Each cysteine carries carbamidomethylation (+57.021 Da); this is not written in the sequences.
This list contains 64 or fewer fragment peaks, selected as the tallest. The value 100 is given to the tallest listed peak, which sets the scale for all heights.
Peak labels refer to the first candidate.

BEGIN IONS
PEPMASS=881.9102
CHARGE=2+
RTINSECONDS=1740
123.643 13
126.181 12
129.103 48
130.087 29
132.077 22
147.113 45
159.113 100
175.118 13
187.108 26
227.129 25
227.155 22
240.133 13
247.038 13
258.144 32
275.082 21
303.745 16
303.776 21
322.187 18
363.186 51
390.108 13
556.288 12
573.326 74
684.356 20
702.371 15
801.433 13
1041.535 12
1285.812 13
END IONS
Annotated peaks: 129.10 -> y1-H2O | 130.09 -> y1-NH3 | 147.11 -> y1 | 159.11 -> a2 | 187.11 -> b2 | 258.14 -> y2-H2O | 275.08 -> int(NC) | 363.19 -> y3 | 390.11 -> int(NCD) | 573.33 -> y5 | 684.36 -> y6-H2O | 702.37 -> y6 | 801.43 -> y7 | 1041.54 -> y9-NH3
Best candidate: SVNCDEEKVEPLSEK (prob. 90%)
Modifications: only the fixed ones
Formula: C72H119N19O30S
Monoisotopic mass: 1761.8091 Da
Error: -1.8 ppm
Matched intensity: 70%
Bonds covered: 6 of 14
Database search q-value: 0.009
Observed mass: 1761.806 Da

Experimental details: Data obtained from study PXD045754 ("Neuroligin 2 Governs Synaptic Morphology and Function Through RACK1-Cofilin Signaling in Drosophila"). Biological source: Drosophila melanogaster. Recorded for this sample: extract: affinity pull-down. Enzymatic digestion was performed using trypsin. Measured on Q Exactive (HCD).